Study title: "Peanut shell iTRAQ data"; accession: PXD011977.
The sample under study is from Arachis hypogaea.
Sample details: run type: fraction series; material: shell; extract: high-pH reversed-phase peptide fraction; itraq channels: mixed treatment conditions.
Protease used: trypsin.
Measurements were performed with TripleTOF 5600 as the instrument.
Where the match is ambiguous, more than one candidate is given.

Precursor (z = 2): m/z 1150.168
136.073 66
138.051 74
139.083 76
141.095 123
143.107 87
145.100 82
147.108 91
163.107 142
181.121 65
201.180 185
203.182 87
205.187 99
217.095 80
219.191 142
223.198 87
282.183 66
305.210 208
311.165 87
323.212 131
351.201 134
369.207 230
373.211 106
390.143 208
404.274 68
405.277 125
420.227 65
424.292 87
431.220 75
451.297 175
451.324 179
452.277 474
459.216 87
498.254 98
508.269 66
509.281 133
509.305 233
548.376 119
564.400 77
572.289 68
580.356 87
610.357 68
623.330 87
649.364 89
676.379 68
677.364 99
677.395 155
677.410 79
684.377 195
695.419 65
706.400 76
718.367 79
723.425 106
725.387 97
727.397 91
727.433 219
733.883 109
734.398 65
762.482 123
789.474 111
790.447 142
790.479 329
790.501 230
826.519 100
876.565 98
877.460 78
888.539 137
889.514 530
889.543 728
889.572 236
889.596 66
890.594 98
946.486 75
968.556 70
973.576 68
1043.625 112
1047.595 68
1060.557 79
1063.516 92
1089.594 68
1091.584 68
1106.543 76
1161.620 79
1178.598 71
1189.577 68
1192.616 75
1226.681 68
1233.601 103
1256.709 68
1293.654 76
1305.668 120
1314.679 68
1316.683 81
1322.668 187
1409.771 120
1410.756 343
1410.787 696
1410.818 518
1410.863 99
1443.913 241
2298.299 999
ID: (+304.21)-FGPALVPGPVSFVFEK(+304.21) (confidence 99%)
Modified residues: an iTRAQ 8-plex tag on the N-terminus and an iTRAQ 8-plex tag on K16 | Monoisotopic mass: 2298.3237 Da | Bonds covered: 10 of 15 | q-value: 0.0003 | Protein match: Plasma membrane-associated cation-binding protein (Ahy_B04g070361, A0A444ZGE9) | Position in protein: 110-125 | Species: Arachis hypogaea | Precursor neutral mass: 2298.321 Da
Ion assignments: 282.183 int. PAL | 424.292 a1+ | 451.324 y1+ | 452.277 b1+ | 509.305 b2+ | 580.356 y2+ | 677.364 int. PVSFVF | 677.395 b4+ | 727.433 y3+ | 762.482 a5+ | 790.479 b5+ | 889.543 b6+ | 973.576 y5+ | 1043.625 b8+ | 1256.709 y8+ | 1410.787 y10+